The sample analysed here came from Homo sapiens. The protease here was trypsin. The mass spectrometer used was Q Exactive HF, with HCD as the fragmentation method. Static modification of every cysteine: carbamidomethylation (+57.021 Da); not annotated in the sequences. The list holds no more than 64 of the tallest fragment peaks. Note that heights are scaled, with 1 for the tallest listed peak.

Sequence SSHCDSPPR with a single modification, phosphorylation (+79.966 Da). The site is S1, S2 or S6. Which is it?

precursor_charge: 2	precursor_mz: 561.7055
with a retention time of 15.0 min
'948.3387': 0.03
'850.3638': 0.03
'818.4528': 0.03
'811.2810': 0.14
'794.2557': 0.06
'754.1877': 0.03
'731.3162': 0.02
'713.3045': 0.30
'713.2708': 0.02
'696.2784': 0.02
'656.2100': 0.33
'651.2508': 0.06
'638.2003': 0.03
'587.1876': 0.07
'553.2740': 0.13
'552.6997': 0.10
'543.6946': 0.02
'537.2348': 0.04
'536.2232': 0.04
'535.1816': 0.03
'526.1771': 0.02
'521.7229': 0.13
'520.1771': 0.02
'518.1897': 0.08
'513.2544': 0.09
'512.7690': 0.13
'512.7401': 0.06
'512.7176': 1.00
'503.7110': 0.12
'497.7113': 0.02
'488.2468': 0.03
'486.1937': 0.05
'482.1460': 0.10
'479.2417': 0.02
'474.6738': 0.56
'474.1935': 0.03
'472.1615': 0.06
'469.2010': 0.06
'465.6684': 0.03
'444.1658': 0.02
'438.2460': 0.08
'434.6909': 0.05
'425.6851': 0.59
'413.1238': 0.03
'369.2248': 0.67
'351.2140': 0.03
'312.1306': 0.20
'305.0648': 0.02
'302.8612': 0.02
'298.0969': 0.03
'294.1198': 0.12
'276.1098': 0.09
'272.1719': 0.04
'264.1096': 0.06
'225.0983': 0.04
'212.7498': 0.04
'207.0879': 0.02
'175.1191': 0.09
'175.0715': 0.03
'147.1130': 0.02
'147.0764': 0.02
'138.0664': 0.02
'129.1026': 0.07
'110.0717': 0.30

With the modification at S6, the peptide reads SSHCDS(ph)PPR. Fits S6, not S2: b3+ at 312.1306, y7++ at 474.6738 and y6+ at 811.2810. b3+ at 312.1306, y7++ at 474.6738 and y6+ at 811.2810 will fit S6 but will not fit S1.

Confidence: confident
Fragment ions: prec-H3PO4++ at 512.7176; y3+ at 369.2248; y7-H3PO4++ at 425.6851; y7++ at 474.6738; b6-H3PO4+ at 656.2100; imm. H at 110.0717; y6-H3PO4+ at 713.3045; b3+ at 312.1306; y6+ at 811.2810; y5-H3PO4+ at 553.2740; b3-H2O+ at 294.1198; prec-H2O++ at 552.6997; y1+ at 175.1191; y8++ at 518.1897; y4-H3PO4+ at 438.2460; b5+ at 587.1876; b4+ at 472.1615; y8-H3PO4++ at 469.2010; y6-NH3+ at 794.2557; y5+ at 651.2508; internal-SH at 225.0983; y2+ at 272.1719; y4+ at 536.2232; y3-H2O+ at 351.2140; internal-HC at 298.0969; y7-H2O++ at 465.6684; b2+ at 175.0715; internal-HCD at 413.1238; y7-H3PO4+ at 850.3638; b6+ at 754.1877; y7+ at 948.3387; a4+ at 444.1658; a2+ at 147.0764; internal-SH-H2O at 207.0879